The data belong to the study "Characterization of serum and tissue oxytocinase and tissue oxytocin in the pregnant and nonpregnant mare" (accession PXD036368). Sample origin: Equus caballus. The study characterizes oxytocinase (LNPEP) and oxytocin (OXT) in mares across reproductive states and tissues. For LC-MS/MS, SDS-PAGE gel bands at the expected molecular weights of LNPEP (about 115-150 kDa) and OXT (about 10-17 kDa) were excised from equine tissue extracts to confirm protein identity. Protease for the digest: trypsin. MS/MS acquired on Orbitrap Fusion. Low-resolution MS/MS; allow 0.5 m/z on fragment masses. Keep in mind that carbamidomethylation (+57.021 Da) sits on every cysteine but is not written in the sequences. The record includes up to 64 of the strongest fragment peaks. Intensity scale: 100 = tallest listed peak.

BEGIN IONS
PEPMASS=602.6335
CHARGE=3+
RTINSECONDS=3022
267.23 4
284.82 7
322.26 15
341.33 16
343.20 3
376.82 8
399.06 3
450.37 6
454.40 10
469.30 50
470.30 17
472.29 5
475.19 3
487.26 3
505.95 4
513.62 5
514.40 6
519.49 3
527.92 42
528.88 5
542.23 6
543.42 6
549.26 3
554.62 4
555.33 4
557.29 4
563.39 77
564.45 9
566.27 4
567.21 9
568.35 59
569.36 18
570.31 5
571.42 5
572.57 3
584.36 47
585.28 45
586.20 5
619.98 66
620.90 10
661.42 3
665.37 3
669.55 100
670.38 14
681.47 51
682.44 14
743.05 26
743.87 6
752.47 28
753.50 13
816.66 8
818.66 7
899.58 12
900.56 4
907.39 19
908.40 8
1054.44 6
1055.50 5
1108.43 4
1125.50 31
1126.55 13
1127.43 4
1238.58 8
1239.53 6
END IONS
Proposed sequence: VADTDYNQFAIVFFR, near certain, 99%
Mods: none
Molecular formula: C85H120N20O24
Calculated monoisotopic mass: 1804.8784 Da
Precursor mass error: +0.1 ppm
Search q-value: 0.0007
Taxon: Equus caballus
Order not shown by the fragments: V1-A2, D3-Y6
Marked peaks:
| m/z | ion |
|---|---|
| 284.82 | y4^2+ |
| 322.26 | y2 |
| 341.33 | y5^2+ |
| 376.82 | y6^2+ |
| 450.37 | y7^2+ |
| 454.40 | b8^2+ |
| 469.30 | y3 |
| 470.30 | y3 13C |
| 514.40 | y8^2+ |
| 527.92 | b9^2+ |
| 563.39 | b10^2+ |
| 568.35 | y4 |
| 569.36 | y4 13C |
| 571.42 | y9^2+ |
| 619.98 | b11^2+ |
| 665.37 | b6 |
| 669.55 | b12^2+ |
| 681.47 | y5 |
| 682.44 | y5 13C |
| 743.05 | b13^2+ |
| 752.47 | y6 |
| 753.50 | y6 13C |
| 816.66 | b14^2+ |
| 818.66 | y13^2+ |
| 899.58 | y7 |
| 900.56 | y7 13C |
| 907.39 | b8 |
| 908.40 | b8 13C |
| 1054.44 | b9 |
| 1055.50 | b9 13C |
| 1125.50 | b10 |
| 1126.55 | b10 13C |
| 1238.58 | b11 |
| 1239.53 | b11 13C |